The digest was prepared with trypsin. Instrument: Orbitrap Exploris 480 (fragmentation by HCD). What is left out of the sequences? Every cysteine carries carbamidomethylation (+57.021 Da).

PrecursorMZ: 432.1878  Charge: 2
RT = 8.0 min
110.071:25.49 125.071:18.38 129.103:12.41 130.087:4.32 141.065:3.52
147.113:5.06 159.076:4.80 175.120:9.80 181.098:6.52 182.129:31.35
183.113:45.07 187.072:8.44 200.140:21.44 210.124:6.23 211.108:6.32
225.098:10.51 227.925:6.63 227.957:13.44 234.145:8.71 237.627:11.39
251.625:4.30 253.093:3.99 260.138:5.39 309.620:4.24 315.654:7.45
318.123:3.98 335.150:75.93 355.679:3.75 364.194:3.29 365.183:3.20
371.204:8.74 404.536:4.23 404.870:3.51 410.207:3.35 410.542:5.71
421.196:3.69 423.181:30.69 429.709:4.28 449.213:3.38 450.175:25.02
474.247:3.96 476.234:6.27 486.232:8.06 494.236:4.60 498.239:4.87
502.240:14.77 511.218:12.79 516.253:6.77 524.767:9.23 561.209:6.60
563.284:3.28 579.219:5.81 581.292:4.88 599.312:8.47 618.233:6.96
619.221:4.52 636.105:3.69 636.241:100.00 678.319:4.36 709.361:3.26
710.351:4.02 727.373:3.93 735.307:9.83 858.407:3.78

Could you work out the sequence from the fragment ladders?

Precursor at m/z 432.1878 and 2+, hence neutral mass 862.361 Da.

y ions: C-terminus first, starting mass water plus a proton (19.018):
y1 175.120: +156.102 = R
y2 335.150: +160.030 = C(+57.02)
y3 450.175: +115.025 = D
y4 579.219: +129.044 = E
y5 636.241: +57.022 = G
y6 735.307: +99.066 = V
What is left from the last y ion to MH+: 128.06 = Q

We match the spectrum to QVGEDCR, calculated mass 862.360 Da.

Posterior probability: 99%
Interpreted peaks: 159.076 [internal GE-CO], 175.120 [y1], 187.072 [internal GE], 200.140 [a2], 210.124 [b2-H2O], 211.108 [b2-NH3], 309.620 [y5-H2O^2], 318.123 [y2-NH3], 335.150 [y2], 423.181 [p-H2O^2], 450.175 [y3], 511.218 [b5-H2O], 561.209 [y4-H2O], 579.219 [y4], 618.233 [y5-H2O], 619.221 [y5-NH3], 636.241 [y5], 735.307 [y6]
Probable second peptide in the scan: M[+15.9949]PPSHQLDHSK (3+, m/z 431.54): 147.113 [y1], 234.145 [y2], 371.204 [y3], 486.232 [y4], 599.312 [y5], 727.373 [y6]